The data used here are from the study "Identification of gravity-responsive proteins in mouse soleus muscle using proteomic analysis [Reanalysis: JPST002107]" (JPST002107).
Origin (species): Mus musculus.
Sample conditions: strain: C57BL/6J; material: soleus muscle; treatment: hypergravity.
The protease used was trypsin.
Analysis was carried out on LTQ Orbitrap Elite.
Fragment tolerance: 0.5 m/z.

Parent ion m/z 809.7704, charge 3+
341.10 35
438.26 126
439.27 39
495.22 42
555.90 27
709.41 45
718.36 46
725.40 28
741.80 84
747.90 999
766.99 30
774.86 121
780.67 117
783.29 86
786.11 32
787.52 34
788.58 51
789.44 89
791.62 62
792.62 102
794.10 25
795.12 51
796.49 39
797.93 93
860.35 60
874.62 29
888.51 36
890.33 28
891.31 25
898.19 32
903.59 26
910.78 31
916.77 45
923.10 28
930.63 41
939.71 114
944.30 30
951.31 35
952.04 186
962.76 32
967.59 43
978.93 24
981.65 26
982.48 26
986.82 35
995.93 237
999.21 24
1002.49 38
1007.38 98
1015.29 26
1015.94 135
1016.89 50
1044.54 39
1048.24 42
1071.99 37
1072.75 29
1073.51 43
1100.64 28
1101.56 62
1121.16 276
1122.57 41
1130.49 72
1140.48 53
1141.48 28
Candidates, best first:
  KVFEGETVK[+57.0215]LEC[+57.0215]QISAIPPPK [0.35]
  KVFEGETVKLE[+57.0215]C[+57.0215]QISAIPPPK [0.20]
  none of these [0.45]
Explained peaks under the best match: 995.93 b17^2; 438.26 y4; 709.41 y7; 439.27 y4 iso1; 341.10 y3; 962.76 y17^2; 1100.64 y19^2; 890.33 b8; 555.90 y10^2; 903.59 b15^2